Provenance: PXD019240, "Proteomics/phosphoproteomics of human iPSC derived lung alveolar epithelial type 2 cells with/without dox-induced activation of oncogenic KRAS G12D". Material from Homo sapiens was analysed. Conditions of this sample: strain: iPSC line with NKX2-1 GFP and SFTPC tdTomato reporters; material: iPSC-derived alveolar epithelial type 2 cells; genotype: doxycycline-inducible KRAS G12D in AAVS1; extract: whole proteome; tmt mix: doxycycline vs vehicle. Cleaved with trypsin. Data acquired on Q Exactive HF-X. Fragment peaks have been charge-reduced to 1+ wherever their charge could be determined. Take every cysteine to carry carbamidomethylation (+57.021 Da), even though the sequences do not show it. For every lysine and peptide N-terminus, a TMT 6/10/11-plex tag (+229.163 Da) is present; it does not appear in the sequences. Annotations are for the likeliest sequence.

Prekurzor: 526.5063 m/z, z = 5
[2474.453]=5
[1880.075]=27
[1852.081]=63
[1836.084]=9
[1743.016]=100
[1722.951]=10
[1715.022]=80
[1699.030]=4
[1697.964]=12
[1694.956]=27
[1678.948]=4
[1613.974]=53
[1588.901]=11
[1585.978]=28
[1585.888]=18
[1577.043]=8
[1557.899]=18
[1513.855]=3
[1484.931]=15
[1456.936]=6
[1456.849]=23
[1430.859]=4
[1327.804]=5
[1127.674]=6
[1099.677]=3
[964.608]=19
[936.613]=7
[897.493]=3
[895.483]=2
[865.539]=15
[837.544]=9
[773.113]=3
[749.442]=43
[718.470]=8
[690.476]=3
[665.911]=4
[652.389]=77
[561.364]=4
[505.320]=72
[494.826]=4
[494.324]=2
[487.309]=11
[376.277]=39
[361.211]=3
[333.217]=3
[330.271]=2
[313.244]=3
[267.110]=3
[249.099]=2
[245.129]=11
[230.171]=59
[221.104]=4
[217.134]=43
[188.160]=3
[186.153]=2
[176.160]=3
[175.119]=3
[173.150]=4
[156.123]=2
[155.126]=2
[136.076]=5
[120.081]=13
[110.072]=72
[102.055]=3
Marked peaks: 376.277 -> y1, 505.320 -> y2, 652.389 -> y3, 749.442 -> y4, 361.211 -> b1, 718.470 -> b2, 865.539 -> b3, 964.608 -> b4, 1127.674 -> b5, 1484.931 -> b6, 1613.974 -> b7, 1743.016 -> b8, 1880.075 -> b9, 487.309 -> y2-H2O, 333.217 -> a1, 690.476 -> a2, 837.544 -> a3, 936.613 -> a4, 1099.677 -> a5, 1456.936 -> a6, 1585.978 -> a7, 1715.022 -> a8, 1852.081 -> a9, 217.134 -> int(PF-CO), 245.129 -> int(PF), 249.099 -> int(EH-H2O), 267.110 -> int(EH), 102.055 -> immonium E, 110.072 -> immonium H, 120.081 -> immonium F, 136.076 -> immonium Y, 230.171 -> intact tag
Possible peptides:
  MKFVYKEEHPFEK (99%)
Formula: C113[13C]16H198N22[15N]4O29S; Monoisotopic mass: 2627.4957 Da; Error: -0.2 ppm; Share of listed intensity explained: 81%; Bond coverage: 12 of 12; Organism: Homo sapiens; Order taken from the database: none